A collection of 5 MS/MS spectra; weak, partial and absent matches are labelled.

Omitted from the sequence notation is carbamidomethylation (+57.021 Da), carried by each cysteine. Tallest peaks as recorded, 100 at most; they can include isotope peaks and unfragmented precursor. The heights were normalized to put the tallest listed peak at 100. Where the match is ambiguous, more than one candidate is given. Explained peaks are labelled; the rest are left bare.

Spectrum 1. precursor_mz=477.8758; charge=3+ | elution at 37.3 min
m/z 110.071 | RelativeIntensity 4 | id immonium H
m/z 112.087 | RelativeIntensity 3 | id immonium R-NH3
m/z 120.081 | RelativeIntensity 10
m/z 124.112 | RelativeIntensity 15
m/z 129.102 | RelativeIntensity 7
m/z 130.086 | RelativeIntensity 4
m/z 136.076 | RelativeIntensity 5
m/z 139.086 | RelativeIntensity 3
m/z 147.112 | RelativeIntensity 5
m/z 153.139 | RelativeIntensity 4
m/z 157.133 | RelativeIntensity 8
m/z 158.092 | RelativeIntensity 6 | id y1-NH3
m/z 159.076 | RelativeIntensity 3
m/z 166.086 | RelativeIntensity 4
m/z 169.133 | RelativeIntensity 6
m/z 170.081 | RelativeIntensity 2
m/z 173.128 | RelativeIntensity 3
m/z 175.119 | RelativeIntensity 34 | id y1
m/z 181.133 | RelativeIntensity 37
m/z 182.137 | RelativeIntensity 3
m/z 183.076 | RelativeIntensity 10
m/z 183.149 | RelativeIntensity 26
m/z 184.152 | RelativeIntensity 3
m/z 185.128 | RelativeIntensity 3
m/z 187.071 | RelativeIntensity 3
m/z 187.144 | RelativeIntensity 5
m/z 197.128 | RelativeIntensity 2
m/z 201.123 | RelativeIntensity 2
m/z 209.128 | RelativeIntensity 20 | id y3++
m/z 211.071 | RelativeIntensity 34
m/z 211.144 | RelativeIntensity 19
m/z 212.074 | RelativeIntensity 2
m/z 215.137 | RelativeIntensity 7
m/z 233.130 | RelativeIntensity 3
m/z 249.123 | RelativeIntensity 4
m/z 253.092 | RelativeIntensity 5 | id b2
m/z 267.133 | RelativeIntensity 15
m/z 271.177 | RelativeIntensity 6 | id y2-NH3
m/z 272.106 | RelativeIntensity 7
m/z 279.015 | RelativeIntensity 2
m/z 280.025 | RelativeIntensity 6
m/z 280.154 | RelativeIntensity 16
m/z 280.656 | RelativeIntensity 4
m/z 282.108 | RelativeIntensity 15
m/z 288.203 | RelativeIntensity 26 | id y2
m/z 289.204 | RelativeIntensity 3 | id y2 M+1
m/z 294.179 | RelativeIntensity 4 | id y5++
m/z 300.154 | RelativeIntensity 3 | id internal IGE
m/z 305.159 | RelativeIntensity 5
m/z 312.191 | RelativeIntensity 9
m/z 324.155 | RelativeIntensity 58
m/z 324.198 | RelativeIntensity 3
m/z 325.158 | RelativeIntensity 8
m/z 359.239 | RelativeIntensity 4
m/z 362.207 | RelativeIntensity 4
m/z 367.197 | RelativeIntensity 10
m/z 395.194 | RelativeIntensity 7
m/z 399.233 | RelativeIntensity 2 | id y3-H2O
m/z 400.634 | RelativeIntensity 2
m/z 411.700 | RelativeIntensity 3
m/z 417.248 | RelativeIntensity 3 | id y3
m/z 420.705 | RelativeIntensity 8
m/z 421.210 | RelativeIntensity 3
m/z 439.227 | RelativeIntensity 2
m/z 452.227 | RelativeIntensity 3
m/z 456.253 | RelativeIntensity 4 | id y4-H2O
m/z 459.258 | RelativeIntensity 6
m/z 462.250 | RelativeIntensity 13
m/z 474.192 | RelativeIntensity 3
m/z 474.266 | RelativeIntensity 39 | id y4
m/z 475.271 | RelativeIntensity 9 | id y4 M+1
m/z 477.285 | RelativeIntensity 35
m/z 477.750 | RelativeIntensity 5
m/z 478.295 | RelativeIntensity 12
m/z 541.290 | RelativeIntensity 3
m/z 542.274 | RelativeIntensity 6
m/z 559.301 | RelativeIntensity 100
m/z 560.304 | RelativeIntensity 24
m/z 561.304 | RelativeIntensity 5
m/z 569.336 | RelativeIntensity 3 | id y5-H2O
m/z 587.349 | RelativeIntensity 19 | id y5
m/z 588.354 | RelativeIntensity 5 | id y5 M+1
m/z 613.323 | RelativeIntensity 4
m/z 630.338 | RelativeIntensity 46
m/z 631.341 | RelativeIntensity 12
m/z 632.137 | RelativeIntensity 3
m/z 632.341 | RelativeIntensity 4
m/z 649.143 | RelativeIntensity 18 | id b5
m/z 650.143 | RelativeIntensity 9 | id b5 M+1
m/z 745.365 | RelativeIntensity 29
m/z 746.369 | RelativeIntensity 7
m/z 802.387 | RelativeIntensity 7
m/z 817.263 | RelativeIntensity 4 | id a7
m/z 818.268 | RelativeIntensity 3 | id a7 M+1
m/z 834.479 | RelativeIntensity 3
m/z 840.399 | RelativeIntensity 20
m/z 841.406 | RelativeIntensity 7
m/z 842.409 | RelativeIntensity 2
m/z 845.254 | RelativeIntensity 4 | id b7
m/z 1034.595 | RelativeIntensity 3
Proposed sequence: DHLDDPVIGELR with an iron(III) ion in place of three protons (+52.911 Da) (unlocalised)
Reliability: strong

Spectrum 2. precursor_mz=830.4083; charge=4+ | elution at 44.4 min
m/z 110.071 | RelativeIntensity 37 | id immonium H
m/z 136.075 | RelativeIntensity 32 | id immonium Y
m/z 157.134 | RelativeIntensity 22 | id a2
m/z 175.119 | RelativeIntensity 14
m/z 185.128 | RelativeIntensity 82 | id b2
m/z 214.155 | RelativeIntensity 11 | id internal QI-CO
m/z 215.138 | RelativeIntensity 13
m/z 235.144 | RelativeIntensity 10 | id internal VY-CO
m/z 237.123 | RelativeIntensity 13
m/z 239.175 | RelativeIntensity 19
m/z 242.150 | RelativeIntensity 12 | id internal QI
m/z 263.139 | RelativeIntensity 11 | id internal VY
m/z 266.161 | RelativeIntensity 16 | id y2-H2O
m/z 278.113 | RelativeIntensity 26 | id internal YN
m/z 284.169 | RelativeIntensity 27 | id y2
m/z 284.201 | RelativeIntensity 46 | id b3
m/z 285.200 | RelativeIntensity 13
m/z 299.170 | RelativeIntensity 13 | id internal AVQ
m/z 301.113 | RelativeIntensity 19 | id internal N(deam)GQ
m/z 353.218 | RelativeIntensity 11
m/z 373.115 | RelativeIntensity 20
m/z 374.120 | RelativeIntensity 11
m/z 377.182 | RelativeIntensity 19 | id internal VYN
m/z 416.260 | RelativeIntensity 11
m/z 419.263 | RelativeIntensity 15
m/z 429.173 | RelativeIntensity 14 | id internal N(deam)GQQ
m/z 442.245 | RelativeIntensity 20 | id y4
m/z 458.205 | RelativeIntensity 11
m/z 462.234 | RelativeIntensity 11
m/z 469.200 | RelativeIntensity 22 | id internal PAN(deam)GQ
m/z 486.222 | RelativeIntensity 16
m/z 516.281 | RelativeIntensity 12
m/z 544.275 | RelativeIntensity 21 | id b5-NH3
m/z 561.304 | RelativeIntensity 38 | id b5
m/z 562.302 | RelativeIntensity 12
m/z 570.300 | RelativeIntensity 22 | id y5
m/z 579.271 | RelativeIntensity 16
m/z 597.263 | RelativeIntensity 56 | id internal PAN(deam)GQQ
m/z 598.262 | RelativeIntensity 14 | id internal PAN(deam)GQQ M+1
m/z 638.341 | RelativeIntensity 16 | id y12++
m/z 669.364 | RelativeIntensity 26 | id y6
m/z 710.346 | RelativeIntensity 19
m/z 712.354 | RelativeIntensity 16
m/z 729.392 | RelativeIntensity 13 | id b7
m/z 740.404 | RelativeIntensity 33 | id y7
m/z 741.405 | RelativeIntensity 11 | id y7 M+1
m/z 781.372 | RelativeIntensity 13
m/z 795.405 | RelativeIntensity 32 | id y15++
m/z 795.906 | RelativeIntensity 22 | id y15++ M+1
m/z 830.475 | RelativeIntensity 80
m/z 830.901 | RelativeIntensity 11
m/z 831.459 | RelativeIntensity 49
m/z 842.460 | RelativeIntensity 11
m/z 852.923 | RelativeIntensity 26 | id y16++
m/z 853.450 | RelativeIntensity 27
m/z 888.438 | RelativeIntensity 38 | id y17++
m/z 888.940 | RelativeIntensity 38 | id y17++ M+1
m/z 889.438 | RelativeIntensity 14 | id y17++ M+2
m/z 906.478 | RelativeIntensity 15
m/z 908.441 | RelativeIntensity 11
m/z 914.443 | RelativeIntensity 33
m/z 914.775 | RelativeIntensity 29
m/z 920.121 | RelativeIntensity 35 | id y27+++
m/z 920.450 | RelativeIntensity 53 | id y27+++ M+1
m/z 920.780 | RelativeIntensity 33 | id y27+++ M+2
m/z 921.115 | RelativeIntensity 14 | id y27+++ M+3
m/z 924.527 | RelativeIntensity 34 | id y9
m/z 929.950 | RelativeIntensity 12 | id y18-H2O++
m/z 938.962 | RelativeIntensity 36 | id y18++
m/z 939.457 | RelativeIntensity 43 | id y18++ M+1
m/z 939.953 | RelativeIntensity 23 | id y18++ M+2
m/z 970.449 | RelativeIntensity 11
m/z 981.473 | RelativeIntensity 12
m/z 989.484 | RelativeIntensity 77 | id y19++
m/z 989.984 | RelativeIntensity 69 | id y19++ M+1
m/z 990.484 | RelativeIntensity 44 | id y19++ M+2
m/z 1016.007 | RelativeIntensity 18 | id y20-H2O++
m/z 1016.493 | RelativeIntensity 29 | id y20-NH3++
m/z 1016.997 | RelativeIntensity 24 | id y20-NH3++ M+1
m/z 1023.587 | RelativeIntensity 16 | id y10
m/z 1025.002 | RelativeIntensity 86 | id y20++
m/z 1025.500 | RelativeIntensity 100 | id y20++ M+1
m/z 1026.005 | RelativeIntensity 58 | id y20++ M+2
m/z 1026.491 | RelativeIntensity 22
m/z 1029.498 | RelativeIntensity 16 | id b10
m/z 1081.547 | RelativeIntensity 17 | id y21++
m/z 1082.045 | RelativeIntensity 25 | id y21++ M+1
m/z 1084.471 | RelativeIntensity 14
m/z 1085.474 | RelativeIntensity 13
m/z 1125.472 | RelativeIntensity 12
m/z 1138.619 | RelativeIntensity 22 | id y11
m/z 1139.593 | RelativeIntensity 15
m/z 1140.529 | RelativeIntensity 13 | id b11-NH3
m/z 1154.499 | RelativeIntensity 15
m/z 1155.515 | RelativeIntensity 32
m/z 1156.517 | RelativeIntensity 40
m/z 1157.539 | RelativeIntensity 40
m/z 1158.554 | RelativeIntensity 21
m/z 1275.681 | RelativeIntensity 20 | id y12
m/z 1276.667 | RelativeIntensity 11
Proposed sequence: LAVYNPAN(deam)GQQIATTADANEHDVALAVQSAHK
Reliability: strong
Chemical formula: C142H224N42O50; Calculated monoisotopic mass: 3317.6276 Da; Precursor mass error: -7.1 ppm; Bonds covered: 21 of 31

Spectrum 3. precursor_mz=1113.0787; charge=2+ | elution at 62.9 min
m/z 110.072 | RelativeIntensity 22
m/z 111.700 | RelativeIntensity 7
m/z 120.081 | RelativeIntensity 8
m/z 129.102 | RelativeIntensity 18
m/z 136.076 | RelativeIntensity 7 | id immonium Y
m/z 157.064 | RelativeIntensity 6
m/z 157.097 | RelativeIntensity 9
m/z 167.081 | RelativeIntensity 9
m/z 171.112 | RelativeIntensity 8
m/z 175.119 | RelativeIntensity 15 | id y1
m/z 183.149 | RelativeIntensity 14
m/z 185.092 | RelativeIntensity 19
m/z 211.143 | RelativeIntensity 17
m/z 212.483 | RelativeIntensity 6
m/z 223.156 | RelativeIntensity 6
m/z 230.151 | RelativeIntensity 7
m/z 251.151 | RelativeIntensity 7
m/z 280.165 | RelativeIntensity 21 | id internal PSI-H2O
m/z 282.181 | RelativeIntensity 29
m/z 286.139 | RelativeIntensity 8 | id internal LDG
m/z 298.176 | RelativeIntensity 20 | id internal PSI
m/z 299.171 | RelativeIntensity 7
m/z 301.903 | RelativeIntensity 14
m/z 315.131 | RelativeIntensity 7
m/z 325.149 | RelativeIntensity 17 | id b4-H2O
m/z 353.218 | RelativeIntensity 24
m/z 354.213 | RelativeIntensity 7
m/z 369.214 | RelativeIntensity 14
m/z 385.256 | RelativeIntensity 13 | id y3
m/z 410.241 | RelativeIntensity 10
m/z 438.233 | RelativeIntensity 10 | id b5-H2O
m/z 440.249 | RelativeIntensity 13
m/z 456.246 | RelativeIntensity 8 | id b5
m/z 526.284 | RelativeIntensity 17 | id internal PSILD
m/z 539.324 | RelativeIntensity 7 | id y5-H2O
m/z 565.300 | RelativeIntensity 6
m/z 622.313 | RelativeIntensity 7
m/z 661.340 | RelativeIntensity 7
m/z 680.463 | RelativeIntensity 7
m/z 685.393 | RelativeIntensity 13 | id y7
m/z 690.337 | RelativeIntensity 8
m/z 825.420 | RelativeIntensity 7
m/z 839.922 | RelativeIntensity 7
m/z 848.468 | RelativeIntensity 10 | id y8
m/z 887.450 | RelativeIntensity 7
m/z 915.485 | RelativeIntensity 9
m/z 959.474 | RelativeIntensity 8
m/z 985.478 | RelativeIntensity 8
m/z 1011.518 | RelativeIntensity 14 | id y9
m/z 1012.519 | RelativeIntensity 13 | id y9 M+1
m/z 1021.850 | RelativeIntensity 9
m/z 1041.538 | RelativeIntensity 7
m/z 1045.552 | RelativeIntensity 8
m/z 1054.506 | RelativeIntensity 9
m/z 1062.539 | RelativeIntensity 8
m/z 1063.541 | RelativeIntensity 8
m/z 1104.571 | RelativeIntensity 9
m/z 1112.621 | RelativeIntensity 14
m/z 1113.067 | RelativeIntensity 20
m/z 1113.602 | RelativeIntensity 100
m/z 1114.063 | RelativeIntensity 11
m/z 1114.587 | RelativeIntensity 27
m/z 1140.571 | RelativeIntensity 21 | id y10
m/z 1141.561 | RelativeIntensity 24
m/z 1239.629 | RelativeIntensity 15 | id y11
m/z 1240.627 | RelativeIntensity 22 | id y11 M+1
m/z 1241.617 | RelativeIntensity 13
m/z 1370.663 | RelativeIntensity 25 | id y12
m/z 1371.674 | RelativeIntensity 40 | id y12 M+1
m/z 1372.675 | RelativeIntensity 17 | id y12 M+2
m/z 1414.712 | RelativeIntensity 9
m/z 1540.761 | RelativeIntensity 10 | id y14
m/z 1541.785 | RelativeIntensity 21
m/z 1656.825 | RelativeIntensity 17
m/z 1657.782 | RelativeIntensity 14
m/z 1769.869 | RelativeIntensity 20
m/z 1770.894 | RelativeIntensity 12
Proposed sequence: ASPSILDGIMVEYYGAATPLR selected as M+1
Reliability: very strong
Chemical formula: C100H158N24O31S; Calculated monoisotopic mass: 2223.1246 Da; Bonds covered: 10 of 20

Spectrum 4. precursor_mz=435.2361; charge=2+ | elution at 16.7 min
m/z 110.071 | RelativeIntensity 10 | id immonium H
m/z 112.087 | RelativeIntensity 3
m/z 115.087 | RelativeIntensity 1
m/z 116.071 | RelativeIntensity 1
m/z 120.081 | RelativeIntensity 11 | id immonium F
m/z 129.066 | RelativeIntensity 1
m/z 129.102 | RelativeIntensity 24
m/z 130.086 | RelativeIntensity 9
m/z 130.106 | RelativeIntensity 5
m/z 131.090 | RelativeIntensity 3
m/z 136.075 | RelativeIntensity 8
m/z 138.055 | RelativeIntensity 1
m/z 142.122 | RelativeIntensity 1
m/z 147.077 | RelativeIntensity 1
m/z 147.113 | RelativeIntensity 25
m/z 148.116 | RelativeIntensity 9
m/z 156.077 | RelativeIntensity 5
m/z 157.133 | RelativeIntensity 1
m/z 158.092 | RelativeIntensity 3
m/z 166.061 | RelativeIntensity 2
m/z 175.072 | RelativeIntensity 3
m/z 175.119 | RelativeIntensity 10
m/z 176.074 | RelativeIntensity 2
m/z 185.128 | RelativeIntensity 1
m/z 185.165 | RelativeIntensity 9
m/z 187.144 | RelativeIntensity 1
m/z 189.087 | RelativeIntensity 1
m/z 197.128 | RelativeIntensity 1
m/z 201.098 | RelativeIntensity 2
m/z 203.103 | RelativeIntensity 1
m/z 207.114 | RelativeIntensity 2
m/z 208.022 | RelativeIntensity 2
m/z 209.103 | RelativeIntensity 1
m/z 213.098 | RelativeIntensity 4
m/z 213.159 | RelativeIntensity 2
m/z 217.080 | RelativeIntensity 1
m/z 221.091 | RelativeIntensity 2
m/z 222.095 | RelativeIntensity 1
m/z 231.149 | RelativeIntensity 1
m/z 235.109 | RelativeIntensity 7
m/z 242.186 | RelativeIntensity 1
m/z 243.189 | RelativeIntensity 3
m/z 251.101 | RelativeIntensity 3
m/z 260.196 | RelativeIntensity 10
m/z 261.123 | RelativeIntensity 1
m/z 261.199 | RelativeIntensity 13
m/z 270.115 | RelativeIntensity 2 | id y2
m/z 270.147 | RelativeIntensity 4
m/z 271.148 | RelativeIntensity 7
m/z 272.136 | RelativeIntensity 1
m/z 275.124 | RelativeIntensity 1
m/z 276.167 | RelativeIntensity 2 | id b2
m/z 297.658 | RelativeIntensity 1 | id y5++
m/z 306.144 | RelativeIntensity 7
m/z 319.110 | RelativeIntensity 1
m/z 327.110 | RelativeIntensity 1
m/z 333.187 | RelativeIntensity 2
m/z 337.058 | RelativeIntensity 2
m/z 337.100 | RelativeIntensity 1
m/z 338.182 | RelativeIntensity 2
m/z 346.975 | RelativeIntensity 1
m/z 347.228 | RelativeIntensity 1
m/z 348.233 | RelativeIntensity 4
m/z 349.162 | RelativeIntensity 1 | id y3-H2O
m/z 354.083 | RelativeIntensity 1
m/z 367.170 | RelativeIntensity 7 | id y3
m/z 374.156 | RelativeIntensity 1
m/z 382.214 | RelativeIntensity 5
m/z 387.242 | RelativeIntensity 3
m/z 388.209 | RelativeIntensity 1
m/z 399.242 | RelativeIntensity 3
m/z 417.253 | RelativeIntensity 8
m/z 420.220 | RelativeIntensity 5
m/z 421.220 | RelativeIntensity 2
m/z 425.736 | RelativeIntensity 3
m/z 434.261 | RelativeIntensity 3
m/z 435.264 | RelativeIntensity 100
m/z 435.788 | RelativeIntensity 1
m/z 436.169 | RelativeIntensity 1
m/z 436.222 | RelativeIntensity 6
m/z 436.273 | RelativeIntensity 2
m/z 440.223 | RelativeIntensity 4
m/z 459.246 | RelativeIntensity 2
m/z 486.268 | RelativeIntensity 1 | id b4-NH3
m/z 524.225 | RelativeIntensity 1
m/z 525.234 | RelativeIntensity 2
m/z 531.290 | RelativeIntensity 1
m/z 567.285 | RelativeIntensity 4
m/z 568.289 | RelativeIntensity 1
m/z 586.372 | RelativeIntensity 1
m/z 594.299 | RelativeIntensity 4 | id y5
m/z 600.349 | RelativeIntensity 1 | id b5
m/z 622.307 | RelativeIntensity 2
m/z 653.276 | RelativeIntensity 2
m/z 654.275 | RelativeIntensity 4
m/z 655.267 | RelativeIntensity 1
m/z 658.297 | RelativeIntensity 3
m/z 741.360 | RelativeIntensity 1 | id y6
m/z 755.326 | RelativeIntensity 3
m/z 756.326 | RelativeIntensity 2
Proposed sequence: KFNLPHN
Reliability: very weak

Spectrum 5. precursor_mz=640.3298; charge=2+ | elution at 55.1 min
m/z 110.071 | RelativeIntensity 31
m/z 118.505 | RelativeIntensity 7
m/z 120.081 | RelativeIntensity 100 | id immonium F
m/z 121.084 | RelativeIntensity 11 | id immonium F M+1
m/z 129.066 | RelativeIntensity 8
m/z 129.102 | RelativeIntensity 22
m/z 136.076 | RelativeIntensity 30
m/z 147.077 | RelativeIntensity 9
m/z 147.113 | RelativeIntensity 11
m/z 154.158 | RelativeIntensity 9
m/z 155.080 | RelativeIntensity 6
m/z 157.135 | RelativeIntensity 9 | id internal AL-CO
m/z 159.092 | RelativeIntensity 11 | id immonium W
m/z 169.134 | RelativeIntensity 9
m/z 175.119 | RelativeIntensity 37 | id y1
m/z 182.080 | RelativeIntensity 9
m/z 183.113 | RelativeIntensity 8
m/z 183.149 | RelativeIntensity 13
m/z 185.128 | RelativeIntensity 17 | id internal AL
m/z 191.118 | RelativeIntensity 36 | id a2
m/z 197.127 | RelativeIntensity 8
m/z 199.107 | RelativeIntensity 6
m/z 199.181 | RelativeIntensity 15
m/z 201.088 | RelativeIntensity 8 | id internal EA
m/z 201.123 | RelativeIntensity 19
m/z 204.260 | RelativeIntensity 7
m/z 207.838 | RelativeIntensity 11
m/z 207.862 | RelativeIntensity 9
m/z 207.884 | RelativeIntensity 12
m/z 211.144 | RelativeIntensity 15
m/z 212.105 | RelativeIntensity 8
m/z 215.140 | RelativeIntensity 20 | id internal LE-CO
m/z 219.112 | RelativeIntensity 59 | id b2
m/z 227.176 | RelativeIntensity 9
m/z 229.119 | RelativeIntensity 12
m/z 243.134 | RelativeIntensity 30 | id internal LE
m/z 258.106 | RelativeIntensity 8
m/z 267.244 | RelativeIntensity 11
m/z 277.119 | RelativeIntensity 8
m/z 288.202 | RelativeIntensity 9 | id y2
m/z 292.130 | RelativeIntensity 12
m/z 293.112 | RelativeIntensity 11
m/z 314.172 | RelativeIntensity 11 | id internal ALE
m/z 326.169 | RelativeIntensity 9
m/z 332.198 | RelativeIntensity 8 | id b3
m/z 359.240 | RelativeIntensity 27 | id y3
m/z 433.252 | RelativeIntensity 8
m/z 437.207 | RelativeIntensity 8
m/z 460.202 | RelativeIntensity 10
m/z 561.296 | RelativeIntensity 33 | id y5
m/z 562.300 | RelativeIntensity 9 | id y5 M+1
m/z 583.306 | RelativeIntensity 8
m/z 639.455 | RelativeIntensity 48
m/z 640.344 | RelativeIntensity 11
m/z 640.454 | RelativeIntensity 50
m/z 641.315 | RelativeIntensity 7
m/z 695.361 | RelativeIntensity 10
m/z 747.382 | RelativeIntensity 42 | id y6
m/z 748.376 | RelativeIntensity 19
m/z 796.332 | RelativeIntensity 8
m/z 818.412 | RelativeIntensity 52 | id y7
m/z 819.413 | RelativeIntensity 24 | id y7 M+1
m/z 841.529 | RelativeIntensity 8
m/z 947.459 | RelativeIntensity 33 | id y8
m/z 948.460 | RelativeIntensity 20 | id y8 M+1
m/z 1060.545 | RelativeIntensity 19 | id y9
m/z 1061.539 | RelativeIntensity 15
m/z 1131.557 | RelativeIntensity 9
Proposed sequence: FALEAWSDALR selected as M+1
Reliability: very strong
Chemical formula: C59H87N15O17; Calculated monoisotopic mass: 1277.6404 Da; Bonds covered: 8 of 10

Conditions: Protein digestion was performed with trypsin. Instrument: Q Exactive (fragmentation by HCD).